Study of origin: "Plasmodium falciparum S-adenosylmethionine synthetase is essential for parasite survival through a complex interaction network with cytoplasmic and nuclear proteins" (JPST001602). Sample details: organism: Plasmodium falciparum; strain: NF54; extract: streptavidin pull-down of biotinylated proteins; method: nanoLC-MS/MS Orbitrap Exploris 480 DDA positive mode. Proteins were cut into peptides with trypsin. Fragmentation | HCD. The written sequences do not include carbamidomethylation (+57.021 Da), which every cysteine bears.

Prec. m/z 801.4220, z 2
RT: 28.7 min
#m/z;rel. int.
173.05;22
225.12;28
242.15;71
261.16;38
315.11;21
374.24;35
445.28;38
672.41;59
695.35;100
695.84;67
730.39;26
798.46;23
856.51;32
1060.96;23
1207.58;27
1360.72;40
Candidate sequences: {"LQETCNAINIALNK": "90%"}
PTMs: only the fixed ones
Elemental formula: C67H116N20O23S
Calculated monoisotopic mass: 1600.8243 Da
Mass error: +3.2 ppm
Intensity explained: 46%
What each peak is: b2-NH3+ at 225.12 | b2+ at 242.15 | y2+ at 261.16 | y3+ at 374.24 | y4+ at 445.28 | y6+ at 672.41 | y8+ at 856.51